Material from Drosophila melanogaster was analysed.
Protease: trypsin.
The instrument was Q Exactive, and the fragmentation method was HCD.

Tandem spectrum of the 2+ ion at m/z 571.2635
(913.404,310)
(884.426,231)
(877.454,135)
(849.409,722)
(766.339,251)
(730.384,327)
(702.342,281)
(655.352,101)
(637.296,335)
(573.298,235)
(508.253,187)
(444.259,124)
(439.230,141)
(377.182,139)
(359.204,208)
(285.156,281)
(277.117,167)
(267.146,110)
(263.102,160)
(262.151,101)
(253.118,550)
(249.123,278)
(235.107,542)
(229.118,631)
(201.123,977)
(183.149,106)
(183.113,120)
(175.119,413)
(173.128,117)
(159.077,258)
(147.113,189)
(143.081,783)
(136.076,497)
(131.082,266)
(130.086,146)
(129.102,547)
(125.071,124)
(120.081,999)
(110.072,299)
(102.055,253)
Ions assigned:
  102.06 Imm-E
  120.08 Imm-F
  175.12 y1
  201.12 a2
  229.12 b2
  262.15 y2
  444.26 y4-CH4SO
  508.25 y4
  573.30 y5-CH4SO
  637.30 y5
  702.34 y6-CH4SO
  766.34 y6
  849.41 y7-CH4SO
  913.40 y7
Hits:
* VEFEEVM[Oxidation]SR	almost certain, 99%
Modifications: oxidation on M7
Calculated mass: 1140.5121 Da
Cleavages seen: 6 of 8
Protein's organism: Drosophila melanogaster
Measured neutral mass: 1140.512 Da
Peptide ends: one end was not made by the enzyme
Stretches of unproven order: V1-E2, V6-M7